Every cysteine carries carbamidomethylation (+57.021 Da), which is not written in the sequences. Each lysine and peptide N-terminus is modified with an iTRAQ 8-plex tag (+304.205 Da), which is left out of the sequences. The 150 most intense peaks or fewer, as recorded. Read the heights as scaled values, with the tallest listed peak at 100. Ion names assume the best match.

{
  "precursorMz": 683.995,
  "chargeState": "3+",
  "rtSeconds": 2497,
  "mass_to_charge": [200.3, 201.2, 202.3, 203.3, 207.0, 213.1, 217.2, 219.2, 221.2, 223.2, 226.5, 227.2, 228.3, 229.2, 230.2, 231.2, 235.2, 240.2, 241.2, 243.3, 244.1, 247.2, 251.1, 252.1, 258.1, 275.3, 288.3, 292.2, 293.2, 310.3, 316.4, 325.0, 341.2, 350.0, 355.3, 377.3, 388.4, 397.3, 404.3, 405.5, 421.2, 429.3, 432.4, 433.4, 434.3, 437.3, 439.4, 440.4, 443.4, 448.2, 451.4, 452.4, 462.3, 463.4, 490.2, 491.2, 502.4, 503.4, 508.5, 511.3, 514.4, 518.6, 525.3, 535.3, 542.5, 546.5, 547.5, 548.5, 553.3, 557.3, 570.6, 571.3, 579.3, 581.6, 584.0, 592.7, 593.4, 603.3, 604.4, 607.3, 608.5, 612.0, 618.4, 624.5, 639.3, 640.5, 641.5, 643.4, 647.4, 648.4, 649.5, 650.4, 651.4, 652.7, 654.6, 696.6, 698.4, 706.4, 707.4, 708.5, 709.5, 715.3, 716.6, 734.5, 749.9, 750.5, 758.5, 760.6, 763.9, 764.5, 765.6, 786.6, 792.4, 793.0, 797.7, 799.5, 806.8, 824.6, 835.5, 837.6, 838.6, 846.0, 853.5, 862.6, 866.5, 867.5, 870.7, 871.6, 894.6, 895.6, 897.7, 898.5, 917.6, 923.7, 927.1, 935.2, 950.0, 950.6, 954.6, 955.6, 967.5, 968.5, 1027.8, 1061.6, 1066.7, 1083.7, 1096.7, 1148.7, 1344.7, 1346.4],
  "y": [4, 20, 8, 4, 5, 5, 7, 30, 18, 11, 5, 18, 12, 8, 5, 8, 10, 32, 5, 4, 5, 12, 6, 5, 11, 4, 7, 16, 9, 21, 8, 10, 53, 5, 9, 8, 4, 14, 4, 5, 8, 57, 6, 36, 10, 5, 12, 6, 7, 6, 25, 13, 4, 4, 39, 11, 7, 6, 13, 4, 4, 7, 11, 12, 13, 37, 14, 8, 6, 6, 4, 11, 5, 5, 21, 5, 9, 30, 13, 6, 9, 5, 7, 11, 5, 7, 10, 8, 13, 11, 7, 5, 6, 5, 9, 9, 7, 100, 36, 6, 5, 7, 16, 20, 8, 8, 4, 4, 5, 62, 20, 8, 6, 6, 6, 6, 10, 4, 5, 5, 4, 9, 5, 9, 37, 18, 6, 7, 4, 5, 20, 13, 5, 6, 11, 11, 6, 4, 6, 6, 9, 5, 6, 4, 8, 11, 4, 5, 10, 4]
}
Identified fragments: y2-H2O (292.2), y2 (310.3), a1 (405.5), b1 (433.4), b1 isotope (434.3), y3 (439.4), a2 (518.6), b7^2 (542.5), b2 (546.5), b2 isotope (547.5), b8-H2O^2 (584.0), y6 (706.4), y6 isotope (707.4), b4-H2O (716.6), b4 (734.5), b12^2 (806.8), y7 (866.5), y7 isotope (867.5), b5 (897.7), b14^2 (935.2), b6 (954.6), y8 (967.5), y8 isotope (968.5), b7 (1083.7), b9 (1344.7)
ID: QITSYGETCPGLEQY
Reliability: firm
PTMs: only the fixed ones; Elemental formula: C82[13C]7H136N21[15N]O31S; Intensity explained: 30%; Source protein: T-complex protein 1 subunit theta (Cct8, D4ACB8); Residues: 422-436; Measured neutral mass: 2048.963 Da; Termini: one end was not made by the enzyme

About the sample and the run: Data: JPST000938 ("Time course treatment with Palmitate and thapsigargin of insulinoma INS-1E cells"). Species of origin: Rattus rattus. Sample conditions: material: INS-1E insulinoma cells; strain: INS-1E. Protease for the digest: trypsin. Fragment spectra were generated by CID and measured on LTQ Orbitrap Velos. Fragments were measured at unit resolution, so match them within 0.5 m/z.